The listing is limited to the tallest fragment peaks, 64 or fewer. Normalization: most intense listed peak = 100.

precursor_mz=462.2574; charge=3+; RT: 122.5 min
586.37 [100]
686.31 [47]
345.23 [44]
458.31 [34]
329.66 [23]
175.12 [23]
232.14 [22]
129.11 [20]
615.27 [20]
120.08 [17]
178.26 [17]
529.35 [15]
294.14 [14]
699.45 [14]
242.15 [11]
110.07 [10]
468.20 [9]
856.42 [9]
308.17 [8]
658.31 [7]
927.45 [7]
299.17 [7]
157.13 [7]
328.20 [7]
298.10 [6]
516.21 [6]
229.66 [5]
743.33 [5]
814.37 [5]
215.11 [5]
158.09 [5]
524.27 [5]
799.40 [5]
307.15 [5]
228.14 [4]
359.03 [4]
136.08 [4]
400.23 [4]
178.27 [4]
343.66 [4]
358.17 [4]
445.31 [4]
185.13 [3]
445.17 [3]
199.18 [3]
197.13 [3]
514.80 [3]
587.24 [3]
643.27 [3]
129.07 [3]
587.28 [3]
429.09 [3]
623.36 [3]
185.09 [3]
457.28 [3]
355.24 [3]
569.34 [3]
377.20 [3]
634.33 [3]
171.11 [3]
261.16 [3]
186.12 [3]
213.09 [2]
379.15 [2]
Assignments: 175.12: y1 +R, 232.14: y2 +G, 345.23: y3 +L, 458.31: y4 +L, 229.66: y4^2, 529.35: y5 +A, 586.37: y6 +G, 699.45: y7 +I, 171.11: b2 +AV, 308.17: b3 +H, 468.20: b4 +C(+57.02), 615.27: b5 +F, 686.31: b6 +A, 343.66: b6^2, 799.40: b7 +I, 856.42: b8 +G, 927.45: b9 +A, 158.09: y1-NH3, 215.11: y2-NH3, 328.20: y3-NH3, 569.34: y6-NH3, 587.28: a5, 658.31: a6, 129.07: int GA, 157.13: int AI-CO, 185.13: int AI, 242.15: int AIG, 298.10: int HC(+57.02), 355.24: int IGAL, 379.15: int C(+57.02)FA, 445.17: int HC(+57.02)F, 516.21: int HC(+57.02)FA, 110.07: immonium H, 120.08: immonium F
Best hit: AVHC(+57.02)FAIGALLGR
ID confidence: 99%
Competing matches: none
Modified residues: carbamidomethylation on C4; Error: +4.2 ppm; Matched intensity: 74%; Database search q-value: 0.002; Protein match: Hypothetical conserved protein (RHE_CH02902, Q2K666); Species: Rhizobium etli; Measured neutral mass: 1383.750 Da; Residues whose order the peaks leave open: A1-V2

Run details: organism=Rhizobium etli CFN 42. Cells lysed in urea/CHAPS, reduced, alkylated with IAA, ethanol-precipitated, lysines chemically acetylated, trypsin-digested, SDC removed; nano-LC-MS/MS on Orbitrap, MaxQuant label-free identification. Experimental condition: strain: CFN42; material: bacteroids from root nodules; setting: symbiosis with Phaseolus vulgaris; time: 18 days post-inoculation. Protein cleavage by trypsin. Instrument used: LTQ. Fragmentation used: HCD.